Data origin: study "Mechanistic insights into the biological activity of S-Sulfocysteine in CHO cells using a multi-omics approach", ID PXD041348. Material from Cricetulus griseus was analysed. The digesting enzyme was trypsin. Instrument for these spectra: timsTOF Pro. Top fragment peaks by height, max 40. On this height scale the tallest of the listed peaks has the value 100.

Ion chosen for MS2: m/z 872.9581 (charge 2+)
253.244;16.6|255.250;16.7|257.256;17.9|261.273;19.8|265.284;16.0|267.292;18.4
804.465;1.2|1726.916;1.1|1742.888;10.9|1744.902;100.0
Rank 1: [+304.2071]-SSEPVC[+57.0215]GSDAK[+304.2071]
Chance of being right: 0.60
Neutral mass: 1743.902 Da
Annotated peaks: 1744.902 [precursor]